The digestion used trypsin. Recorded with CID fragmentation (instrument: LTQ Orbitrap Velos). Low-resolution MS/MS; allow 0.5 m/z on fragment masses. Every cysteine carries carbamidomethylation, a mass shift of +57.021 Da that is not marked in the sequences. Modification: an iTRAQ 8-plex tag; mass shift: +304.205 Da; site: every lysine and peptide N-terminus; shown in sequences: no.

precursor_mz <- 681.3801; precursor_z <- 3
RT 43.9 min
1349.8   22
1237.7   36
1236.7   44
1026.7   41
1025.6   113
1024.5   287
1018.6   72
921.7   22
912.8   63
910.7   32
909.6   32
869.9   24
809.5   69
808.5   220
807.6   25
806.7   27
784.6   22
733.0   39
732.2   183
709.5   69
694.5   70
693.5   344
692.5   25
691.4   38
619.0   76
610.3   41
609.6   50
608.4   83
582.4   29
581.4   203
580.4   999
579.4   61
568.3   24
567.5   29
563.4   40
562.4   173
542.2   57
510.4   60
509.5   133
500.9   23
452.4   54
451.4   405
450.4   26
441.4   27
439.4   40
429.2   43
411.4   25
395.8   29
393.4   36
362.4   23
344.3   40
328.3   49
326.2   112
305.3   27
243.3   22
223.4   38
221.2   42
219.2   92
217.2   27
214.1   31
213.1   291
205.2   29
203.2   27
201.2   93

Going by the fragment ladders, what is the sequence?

Precursor m/z = 681.3801, charge = 3+, neutral mass = 2041.118 Da.

y ladder from the C-terminus, baseline water + proton = 19.018:
y1 451.4: +432.4 = K(+304.21)
y2 580.4: +129.0 = E
y3 693.5: +113.1 = L/I
y4 806.7: +113.2 = L/I
y5 921.7: +115.0 = D
y6 1018.6: +96.9 = P
Difference between MH+ and the last y ion: 1023.5 = an unread stretch

b fragments, read from the N-terminus, starting with one proton (1.007):
b1 362.4: +361.4 = G with the terminal +304.21
b3 608.4: +246.0 = possibly D + M, or F + V, or M(+15.99) + V (order not shown)
b4 709.5: +101.1 = T
b5 808.5: +99.0 = V
b6 909.6: +101.1 = T
b7 1024.5: +114.9 = D
b9 1236.7: +212.2 = possibly D + P, or L/I + V (order not shown)
b10 1349.8: +113.1 = L/I
From the last b ion to the whole peptide (MH+ - H2O): 674.3 = an unread stretch

The steps fix G<246.0>TVTDPDLLEK, where a mass stands for residues that they leave open. L stands for leucine or isoleucine, which have the same mass.

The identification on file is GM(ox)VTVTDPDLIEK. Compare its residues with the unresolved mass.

M(ox)V weighs 246.104, for the gap of 246.0.
Its calculated mass is 2041.123 Da, and the precursor gives 2041.118.

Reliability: 99%
Fragment matches: 451.4 = y1+, 580.4 = y2+, 693.5 = y3+, 806.7 = y4+, 921.7 = y5+, 1018.6 = y6+, 567.5 = y7++, 362.4 = b1+, 608.4 = b3+, 709.5 = b4+, 808.5 = b5+, 909.6 = b6+, 1024.5 = b7+, 1236.7 = b9+, 619.0 = b9++, 1349.8 = b10+, 732.2 = b11++, 562.4 = y2-H2O+, 691.4 = b4-H2O+, 452.4 = y1+ M+1, 581.4 = y2+ M+1, 694.5 = y3+ M+1, 809.5 = b5+ M+1, 1025.6 = b7+ M+1, 1237.7 = b9+ M+1